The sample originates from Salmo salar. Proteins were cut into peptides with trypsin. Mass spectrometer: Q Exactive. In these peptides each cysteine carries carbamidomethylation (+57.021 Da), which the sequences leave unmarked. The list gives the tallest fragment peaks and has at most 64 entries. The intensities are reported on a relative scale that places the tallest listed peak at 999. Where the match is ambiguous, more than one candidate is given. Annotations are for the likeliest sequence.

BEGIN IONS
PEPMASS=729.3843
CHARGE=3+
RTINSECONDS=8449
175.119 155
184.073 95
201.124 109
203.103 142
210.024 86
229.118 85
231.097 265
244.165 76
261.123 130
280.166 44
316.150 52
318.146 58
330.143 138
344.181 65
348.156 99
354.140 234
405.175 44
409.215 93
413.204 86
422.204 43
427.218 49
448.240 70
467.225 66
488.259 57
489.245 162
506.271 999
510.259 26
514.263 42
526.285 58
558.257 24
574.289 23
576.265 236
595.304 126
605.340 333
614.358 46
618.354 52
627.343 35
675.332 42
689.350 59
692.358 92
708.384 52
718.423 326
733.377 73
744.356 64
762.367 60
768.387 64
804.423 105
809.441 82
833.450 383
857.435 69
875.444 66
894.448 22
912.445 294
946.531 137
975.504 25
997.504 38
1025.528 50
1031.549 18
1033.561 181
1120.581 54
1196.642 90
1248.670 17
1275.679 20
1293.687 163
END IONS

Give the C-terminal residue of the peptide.
R (arginine).

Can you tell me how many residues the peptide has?
The peptide is 19 residues long.

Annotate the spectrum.
y1 (175.119); SL internal (201.124); a2 (203.103); LD internal (229.118); b2 (231.097); PY internal (261.123); SLD internal (316.150); PYS-H2O internal (330.143); b3 (344.181); PYS internal (348.156); y3 (409.215); b4-H2O (427.218); y4-H2O (488.259); y4-NH3 (489.245); y4 (506.271); PYSLD internal (576.265); y5 (605.340); b6-H2O (675.332); PYSLDL internal (689.350); y6 (718.423); b7-H2O (762.367); y7 (833.450); b8-H2O (875.444); y8 (946.531); y9 (1033.561); y11-H2O (1275.679); y11 (1293.687)

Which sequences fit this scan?
TELTTFSLPYSLDLVPSFR (confidence 0.99)